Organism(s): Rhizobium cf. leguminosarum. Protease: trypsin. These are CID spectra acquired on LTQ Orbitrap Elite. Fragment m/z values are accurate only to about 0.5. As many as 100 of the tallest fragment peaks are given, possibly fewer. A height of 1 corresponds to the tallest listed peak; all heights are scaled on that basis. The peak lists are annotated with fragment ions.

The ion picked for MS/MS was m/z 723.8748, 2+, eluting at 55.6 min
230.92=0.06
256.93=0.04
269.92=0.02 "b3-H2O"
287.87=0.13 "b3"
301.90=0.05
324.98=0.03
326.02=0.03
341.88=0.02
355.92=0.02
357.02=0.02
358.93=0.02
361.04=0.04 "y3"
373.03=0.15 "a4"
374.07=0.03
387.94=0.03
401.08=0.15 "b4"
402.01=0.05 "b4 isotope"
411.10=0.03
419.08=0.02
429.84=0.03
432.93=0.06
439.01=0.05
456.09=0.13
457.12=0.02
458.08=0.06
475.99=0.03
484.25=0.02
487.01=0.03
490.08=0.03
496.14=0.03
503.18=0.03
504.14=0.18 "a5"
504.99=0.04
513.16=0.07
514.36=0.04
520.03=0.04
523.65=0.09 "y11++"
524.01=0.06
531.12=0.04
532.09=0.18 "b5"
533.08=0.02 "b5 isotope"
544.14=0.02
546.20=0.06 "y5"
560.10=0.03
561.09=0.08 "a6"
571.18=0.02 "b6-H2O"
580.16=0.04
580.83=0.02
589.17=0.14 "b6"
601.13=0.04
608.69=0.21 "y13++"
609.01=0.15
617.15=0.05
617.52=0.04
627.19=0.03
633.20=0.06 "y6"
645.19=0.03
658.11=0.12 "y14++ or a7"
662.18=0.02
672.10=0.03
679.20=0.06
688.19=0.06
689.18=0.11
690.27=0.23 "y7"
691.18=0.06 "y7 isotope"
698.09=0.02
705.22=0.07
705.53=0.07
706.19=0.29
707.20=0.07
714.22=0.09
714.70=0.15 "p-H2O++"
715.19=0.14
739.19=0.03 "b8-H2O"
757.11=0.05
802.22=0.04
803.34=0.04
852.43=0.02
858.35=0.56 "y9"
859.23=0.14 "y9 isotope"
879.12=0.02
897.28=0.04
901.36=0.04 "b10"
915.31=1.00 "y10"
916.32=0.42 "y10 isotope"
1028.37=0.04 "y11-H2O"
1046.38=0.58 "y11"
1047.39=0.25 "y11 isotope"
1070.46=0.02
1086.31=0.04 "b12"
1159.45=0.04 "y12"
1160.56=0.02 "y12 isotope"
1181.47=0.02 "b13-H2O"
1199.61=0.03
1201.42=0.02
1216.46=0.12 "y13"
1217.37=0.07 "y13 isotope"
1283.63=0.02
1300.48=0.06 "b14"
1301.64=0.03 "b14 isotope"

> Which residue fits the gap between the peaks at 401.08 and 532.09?
Observed difference: 131.01. Matching residue: methionine (M). Residue mass: 131.04.

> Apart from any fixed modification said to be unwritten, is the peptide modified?
No modifications to list.

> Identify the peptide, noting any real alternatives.
1. MVGLMGPAGSGQLTK (99%)

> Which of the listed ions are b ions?
b3, b4, b5, b6, b10, b12 and b14.

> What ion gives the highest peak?
At m/z 915.31 the ion is y10, which denotes the last 10 residues (GPAGSGQLTK), charge 1+.

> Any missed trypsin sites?
Zero missed sites.